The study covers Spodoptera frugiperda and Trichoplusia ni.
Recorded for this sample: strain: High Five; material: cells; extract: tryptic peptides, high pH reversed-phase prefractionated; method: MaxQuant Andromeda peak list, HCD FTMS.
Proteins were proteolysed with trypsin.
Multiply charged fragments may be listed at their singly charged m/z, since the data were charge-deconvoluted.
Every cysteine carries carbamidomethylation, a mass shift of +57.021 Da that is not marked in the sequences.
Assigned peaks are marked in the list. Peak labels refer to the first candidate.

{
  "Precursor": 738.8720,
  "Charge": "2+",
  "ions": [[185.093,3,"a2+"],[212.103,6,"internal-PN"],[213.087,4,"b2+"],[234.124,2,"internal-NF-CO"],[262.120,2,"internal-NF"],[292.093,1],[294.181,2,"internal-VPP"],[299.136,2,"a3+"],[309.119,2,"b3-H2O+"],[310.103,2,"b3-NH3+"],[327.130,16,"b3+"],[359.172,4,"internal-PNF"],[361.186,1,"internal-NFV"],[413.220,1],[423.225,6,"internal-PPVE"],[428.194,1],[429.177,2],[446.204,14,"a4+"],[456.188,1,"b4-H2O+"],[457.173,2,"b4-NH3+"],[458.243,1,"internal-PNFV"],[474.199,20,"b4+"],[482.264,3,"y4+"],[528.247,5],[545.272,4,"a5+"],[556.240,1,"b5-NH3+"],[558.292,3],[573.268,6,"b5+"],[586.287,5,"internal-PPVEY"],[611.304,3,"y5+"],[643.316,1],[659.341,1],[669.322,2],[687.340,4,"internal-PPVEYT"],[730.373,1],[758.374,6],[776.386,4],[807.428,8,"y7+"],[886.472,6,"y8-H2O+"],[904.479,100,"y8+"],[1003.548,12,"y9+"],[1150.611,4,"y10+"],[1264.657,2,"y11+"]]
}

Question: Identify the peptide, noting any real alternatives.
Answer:
* DPNFVPPVEYTAK (0.99)